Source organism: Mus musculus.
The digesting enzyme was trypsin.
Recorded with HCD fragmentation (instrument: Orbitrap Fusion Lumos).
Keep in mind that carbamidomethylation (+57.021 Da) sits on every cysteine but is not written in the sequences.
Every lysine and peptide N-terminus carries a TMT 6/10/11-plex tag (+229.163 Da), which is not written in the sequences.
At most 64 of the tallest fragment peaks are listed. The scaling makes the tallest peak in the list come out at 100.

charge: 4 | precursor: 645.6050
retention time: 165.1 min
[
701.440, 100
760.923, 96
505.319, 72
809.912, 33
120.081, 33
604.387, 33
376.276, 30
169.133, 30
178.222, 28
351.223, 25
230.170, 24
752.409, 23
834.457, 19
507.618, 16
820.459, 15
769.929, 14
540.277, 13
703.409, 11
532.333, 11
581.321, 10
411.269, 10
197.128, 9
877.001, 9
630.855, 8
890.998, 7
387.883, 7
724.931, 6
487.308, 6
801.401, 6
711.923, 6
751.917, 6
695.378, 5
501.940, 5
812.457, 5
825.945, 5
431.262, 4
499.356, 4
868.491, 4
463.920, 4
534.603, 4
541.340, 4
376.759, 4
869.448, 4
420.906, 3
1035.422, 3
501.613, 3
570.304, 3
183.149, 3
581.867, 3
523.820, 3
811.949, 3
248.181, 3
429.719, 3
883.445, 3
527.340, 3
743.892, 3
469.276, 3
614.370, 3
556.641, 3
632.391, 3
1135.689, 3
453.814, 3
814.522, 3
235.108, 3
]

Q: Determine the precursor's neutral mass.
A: Result 2578.391 Da; calc: (m/z − 1.00728) × 4.

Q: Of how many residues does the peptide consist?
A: 17 residues.

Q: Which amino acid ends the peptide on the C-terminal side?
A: Lysine, i.e. K.

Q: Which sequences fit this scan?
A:
#1 LRPRS(+79.97)IEVENDFLPVEK (0.99)

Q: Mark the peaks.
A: 376.276: y1 | 505.319: y2 | 604.387: y3 | 701.440: y4 | 351.223: y4 2+ | 814.522: y5 | 499.356: b2 | 376.759: b4 2+ | 581.321: b7 2+ | 387.883: b7 3+ | 630.855: b8 2+ | 420.906: b8 3+ | 695.378: b9 2+ | 463.920: b9 3+ | 501.940: b10 3+ | 809.912: b11 2+ | 540.277: b11 3+ | 883.445: b12 2+ | 487.308: y2-H2O | 411.269: b5-H3PO4 2+ | 532.333: b7-H3PO4 2+ | 581.867: b8-H3PO4 2+ | 703.409: b10-H3PO4 2+ | 743.892: b10-NH3 2+ | 760.923: b11-H3PO4 2+ | 801.401: b11-NH3 2+ | 834.457: b12-H3PO4 2+ | 890.998: b13-H3PO4 2+ | 169.133: internal PV-CO | 197.128: internal PV | 120.081: imm(F) | 230.170: intact tag

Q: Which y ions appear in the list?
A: y1, y2, y3, y4 and y5.

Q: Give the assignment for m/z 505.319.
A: The peak at m/z 505.319 is y2: the last 2 residues (EK), charge 1+.

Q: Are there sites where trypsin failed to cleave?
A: 1 (after R4).